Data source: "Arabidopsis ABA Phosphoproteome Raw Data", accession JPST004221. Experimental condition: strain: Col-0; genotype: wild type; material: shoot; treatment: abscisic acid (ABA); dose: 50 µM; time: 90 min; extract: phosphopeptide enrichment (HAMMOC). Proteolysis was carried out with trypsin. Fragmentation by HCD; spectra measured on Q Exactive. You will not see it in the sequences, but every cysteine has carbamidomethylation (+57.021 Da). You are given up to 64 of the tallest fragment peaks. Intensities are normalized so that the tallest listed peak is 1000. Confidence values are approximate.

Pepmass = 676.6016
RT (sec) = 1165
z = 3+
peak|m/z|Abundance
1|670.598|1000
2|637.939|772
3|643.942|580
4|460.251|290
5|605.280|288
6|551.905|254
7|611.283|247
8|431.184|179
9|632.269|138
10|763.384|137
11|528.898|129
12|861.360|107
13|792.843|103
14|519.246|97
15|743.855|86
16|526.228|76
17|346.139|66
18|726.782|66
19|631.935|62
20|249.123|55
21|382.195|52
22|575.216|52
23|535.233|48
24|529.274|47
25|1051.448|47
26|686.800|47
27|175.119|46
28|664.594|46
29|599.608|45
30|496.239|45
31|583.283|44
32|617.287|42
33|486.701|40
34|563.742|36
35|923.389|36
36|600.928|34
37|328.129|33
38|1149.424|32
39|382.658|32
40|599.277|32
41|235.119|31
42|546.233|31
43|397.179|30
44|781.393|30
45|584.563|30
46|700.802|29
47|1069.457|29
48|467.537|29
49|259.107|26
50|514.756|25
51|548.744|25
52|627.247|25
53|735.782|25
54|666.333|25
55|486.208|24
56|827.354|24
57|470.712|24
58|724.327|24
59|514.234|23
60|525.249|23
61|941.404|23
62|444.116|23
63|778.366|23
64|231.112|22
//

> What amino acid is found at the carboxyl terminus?
It is arginine (R).

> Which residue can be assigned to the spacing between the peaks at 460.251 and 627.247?
Measured gap 166.996 versus residue mass 166.998: a match to serine (S) with phosphorylation.

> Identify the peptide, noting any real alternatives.
1) EFS[Phospho]PSHHHQPHS[Phospho]PSTR (prob. 0.99)

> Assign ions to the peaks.
y1 175.119; int(PH) 235.119; a2 249.123; b2-H2O 259.107; b3-H3PO4 346.139; y7-H3PO4++ 382.195; y6++ 382.658; y7++ 431.184; b3 444.116; y4 460.251; y8-H2O++ 486.208; y8-NH3++ 486.701; y9-H3PO4++ 514.756; y13+++ 528.898; y5-H3PO4 529.274; b9-H3PO4++ 535.233; y9++ 563.742; b9-H2O++ 575.216; y10-H3PO4++ 583.283; y14+++ 584.563; y5 627.247; y10++ 632.269; precursor-H3PO4+++ 643.942; y6-H3PO4 666.333; precursor-H2O+++ 670.598; y11++ 700.802; int(PSHHHQ) 724.327; b12-H3PO4++ 735.782; y13-H3PO4++ 743.855; y7-H3PO4 763.384; y13++ 792.843; y14-H3PO4++ 827.354; y7 861.360; b8-H3PO4 941.404; b9-H3PO4 1069.457; b9-H2O 1149.424